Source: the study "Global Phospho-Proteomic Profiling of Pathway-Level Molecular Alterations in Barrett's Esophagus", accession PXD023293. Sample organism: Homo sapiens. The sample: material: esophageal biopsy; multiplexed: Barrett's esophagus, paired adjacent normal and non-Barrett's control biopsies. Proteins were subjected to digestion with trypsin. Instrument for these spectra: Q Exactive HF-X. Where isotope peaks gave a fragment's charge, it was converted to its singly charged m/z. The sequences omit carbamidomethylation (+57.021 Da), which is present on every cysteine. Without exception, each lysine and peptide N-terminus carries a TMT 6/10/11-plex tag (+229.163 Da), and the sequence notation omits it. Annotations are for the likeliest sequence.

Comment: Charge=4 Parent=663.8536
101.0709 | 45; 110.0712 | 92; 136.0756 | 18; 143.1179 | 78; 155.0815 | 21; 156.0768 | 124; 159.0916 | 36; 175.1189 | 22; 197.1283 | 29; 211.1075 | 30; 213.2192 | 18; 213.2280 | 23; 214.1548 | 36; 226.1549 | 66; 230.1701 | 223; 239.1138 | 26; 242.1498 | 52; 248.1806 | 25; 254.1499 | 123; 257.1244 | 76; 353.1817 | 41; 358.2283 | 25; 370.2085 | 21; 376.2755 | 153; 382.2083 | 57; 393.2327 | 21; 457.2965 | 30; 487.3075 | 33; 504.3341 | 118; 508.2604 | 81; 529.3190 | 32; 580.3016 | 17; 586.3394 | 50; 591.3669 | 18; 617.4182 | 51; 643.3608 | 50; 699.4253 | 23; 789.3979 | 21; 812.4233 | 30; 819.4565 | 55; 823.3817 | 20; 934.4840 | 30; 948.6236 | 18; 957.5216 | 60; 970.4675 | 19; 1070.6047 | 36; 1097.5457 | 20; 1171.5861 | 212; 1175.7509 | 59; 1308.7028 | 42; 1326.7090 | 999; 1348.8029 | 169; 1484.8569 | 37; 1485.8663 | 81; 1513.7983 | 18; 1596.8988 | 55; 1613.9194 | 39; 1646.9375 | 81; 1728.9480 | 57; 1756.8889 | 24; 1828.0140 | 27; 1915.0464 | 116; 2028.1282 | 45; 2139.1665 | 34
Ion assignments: cleaved tag = 230.1701, y1 = 376.2755, y2 = 504.3341, y3 = 617.4182, b3 = 586.3394, b4 = 643.3608, Imm-Q = 101.0709, Imm-W = 159.0916, y2-NH3 = 487.3075, b2 = 457.2965, b1 = 358.2283, b11-CH4SO = 1756.8889, b9²⁺ = 789.3979, b7-CH4SO = 970.4675, b9-CH4SO = 1513.7983
Best candidate: QVEGM(ox)EDWKQDSQLQK, probability 0.90
Modified residues: oxidation on M5
Monoisotopic mass: 2651.3834 Da
Mass error: +0.7 ppm
Share of listed intensity explained: 20%
Source protein: Zinc-alpha-2-glycoprotein (AZGP1, P25311)
Species: Homo sapiens